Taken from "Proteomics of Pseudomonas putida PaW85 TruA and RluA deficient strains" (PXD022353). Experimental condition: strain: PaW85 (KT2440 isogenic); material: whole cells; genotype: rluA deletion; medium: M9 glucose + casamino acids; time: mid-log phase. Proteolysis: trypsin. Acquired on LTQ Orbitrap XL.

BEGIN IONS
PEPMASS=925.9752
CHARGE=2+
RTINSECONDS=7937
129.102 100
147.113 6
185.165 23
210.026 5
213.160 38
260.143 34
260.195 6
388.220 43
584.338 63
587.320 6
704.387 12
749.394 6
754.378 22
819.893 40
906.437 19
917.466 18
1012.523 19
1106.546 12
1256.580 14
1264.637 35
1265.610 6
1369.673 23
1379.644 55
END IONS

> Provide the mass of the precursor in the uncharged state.
M = (m/z − 1.00728) × 2 = 1849.936 Da.

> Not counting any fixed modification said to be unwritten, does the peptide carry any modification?
Modifications to report: none.

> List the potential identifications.
LVMKDGTTVSDSLDELK
Match confidence: very high

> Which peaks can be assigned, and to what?
147.113 (y1), 260.195 (y2), 704.387 (y6), 906.437 (y8), 1106.546 (y10), 1264.637 (y12), 1379.644 (y13), 754.378 (y14++), 819.893 (y15++), 213.160 (b2), 587.320 (b5), 129.102 (y1-H2O), 185.165 (a2), 917.466 (p-NH3++), 260.143 (int(MK))

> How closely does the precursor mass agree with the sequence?
Theoretical m/z = 925.9744, thus error = +0.8 ppm.

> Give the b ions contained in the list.
b2 and b5.